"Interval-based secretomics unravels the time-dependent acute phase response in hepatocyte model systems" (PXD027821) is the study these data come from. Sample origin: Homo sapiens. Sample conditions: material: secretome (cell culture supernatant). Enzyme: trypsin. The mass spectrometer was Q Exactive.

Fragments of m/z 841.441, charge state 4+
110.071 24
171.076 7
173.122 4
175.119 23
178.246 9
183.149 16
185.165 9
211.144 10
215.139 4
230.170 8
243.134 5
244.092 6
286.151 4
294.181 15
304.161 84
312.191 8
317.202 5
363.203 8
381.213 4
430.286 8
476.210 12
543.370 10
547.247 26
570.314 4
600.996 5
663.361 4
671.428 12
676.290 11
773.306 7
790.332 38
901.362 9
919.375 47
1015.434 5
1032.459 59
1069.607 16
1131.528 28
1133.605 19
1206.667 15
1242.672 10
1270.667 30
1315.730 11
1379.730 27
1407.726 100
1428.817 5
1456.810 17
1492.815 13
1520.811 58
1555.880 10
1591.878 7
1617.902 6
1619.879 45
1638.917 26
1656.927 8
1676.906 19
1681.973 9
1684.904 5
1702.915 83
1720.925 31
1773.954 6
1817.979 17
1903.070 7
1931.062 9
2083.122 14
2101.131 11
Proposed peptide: (tmt)-SILQM(ox)SLDHHIVTPLTSLVIENEAGDER
Estimated confidence: firm
Other possibilities: nothing close
PTMs: a TMT 6/10/11-plex tag on the N-terminus and oxidation on M5; Theoretical neutral mass: 3361.7391 Da; Share of listed intensity explained: 87%; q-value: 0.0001; Species: Homo sapiens; Neutral mass: 3361.735 Da; Residues the ladder does not order: M5-D8, T16-L18, G25-D26
Labelled peaks: 1407.726: b10; 304.161: y2; 1702.915: b13-H2O; 1032.459: y9; 1520.811: b11; 919.375: y8; 1619.879: b12; 790.332: y7; 1720.925: b13; 1270.667: b9; 1131.528: y10; 1379.730: a10; 547.247: y5; 110.071: Imm-H; 175.119: y1; 1133.605: b8; 1817.979: b14; 1456.810: b11-CH4SO; 183.149: internal PL-CO; 1069.607: b8-CH4SO; 1206.667: b9-CH4SO; 294.181: internal TPL-H2O; 1492.815: a11; 671.428: b4; 476.210: y4; 676.290: y6; 2101.131: b17-H2O; 543.370: b3; 1555.880: b12-CH4SO; 211.144: internal PL; 1242.672: a9; 1931.062: b15; 901.362: y8-H2O; 312.191: internal TPL; 430.286: b2; 230.170: cleaved tag; 1656.927: b13-CH4SO; 1591.878: a12; 773.306: y7-NH3; 1903.070: a15; 244.092: internal EN; 243.134: internal IE; 317.202: b1; 1015.434: y9-NH3; 286.151: y2-H2O; 215.139: internal LT